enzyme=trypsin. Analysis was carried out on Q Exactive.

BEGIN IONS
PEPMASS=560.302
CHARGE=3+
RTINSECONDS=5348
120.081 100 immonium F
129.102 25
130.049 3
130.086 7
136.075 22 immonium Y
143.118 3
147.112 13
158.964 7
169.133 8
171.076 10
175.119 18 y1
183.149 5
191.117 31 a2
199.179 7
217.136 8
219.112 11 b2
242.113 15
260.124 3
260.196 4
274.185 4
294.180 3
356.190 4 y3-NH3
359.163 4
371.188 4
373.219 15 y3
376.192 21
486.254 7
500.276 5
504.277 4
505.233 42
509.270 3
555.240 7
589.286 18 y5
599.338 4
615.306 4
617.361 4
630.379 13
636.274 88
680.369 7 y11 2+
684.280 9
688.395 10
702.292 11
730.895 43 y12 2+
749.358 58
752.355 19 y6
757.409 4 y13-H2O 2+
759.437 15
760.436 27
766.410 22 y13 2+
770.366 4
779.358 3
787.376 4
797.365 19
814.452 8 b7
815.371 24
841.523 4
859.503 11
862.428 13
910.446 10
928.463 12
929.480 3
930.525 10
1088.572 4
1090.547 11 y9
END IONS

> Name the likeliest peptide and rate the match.
FATLRPQIYSEPTR, probability 99%

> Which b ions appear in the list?
b2 and b7.

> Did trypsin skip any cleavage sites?
No site was missed.

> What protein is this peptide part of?
Putative protease AXL1 (AXL1, P40851), residues 604 to 617.